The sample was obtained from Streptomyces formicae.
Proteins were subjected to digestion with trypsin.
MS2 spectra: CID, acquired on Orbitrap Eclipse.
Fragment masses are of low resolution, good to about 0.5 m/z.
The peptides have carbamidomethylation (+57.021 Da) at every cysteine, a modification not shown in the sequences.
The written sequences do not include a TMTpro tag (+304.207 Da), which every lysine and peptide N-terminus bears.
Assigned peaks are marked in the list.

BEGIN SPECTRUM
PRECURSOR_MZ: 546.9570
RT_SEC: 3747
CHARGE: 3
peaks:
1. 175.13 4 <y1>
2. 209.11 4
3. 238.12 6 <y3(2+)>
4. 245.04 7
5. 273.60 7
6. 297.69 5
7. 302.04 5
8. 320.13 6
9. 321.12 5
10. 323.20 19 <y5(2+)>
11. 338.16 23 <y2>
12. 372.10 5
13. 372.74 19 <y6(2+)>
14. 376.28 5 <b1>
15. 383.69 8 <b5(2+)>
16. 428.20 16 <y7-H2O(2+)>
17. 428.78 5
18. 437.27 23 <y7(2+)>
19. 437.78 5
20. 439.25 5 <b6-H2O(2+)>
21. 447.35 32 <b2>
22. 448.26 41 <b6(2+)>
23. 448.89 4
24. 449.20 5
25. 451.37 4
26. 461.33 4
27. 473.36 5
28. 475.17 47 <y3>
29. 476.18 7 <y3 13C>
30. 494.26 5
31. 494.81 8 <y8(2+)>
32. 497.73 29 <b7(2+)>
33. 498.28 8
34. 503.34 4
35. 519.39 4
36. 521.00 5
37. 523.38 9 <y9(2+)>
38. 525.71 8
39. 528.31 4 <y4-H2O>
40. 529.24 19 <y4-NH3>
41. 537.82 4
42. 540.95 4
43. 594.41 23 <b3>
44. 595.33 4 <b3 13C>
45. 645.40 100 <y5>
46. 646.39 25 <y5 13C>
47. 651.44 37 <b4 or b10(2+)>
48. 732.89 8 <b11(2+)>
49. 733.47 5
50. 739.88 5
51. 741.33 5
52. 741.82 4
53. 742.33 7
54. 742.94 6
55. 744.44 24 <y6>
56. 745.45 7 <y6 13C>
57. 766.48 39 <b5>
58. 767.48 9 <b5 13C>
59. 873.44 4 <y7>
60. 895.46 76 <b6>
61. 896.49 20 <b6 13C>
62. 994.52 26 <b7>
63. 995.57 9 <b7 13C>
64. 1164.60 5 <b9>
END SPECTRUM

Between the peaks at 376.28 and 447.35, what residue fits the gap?
The gap is 71.07, which matches alanine (A), residue mass 71.04.

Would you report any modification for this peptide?
No.

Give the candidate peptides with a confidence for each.
AAFGDEVVAHYR - 0.99

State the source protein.
Glutamine synthetase (J4032_23795, A0ABY3WNB6), residues 420 to 431 (not unique: other genes encoding it, 1).

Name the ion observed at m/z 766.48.
At m/z 766.48: b5, corresponding to the first 5 residues (AAFGD), charge 1+.